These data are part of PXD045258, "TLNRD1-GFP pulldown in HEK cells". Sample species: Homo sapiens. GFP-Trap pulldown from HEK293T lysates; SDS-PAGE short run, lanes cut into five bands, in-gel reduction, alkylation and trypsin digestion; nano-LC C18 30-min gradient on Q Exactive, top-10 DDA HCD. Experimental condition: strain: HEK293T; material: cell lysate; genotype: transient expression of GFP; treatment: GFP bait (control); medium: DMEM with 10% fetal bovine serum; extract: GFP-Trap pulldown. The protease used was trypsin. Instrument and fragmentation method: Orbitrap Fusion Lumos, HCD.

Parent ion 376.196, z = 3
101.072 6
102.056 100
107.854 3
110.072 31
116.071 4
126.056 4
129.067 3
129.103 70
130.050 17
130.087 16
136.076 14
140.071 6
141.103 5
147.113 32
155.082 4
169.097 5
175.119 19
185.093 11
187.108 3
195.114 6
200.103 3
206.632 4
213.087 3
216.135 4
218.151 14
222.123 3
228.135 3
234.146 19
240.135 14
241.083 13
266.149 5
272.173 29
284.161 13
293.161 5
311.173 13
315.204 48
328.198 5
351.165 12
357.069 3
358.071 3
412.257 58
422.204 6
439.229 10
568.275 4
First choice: EKAQEEPPAK - 0.90
Modified residues: none | Monoisotopic mass: 1125.5666 Da | Matched intensity: 64% | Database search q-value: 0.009 | Species: Homo sapiens | Precursor neutral mass: 1125.566 Da
Marked peaks: 102.056 is a1, 129.103 is y1-H2O, 412.257 is y4, 315.204 is y3, 147.113 is y1, 130.087 is y1-NH3, 218.151 is y2, 240.135 is b2-H2O, 311.173 is b3-H2O, 439.229 is b4-H2O, 101.072 is immonium Q, 195.114 is internal PP, 169.097 is internal PA, 141.103 is internal PA-CO, 266.149 is internal PPA, 328.198 is internal KAQ, 568.275 is b5-H2O, 206.632 is y4++, 200.103 is internal AQ